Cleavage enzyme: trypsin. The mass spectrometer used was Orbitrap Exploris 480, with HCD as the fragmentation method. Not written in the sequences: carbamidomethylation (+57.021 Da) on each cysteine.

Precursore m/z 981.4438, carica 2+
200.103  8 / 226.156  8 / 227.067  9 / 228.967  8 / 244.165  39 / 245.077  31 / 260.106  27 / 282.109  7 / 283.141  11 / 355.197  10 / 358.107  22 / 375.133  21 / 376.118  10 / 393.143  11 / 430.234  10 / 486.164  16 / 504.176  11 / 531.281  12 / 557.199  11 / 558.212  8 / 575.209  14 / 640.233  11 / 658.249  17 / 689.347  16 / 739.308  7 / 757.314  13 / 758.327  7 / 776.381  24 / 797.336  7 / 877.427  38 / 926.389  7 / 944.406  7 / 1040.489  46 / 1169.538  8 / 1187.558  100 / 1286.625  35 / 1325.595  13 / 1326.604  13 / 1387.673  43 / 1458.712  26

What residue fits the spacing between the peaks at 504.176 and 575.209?
The peaks are 71.033 apart, matching alanine (A) with residue mass 71.037.

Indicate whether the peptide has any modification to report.
Nope.

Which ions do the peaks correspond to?
y2 = 244.17, y4 = 430.23, y5 = 531.28, y7 = 689.35, y8 = 776.38, y9 = 877.43, y10 = 1040.49, y11 = 1187.56, y12 = 1286.63, y13 = 1387.67, y14 = 1458.71, b2 = 245.08, b3 = 376.12, b4 = 504.18, b5 = 575.21, y2-H2O = 226.16, y3-H2O = 355.20, y11-H2O = 1169.54, b2-H2O = 227.07, b3-H2O = 358.11, b4-H2O = 486.16, b5-H2O = 557.20, b6-H2O = 658.25, b7-H2O = 757.31, int(QA) = 200.10, int(MQ) = 260.11, int(DMQ) = 375.13

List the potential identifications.
EDMQATVFYTSGTTGEPK, 99%

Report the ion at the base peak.
Peak at m/z 1187.558, assigned y11: the last 11 residues (FYTSGTTGEPK), charge 1+.

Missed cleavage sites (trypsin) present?
No missed sites.

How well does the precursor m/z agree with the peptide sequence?
The calculated value is m/z 981.4435, and the resulting error is +0.3 ppm.

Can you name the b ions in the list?
b2, b3, b4 and b5.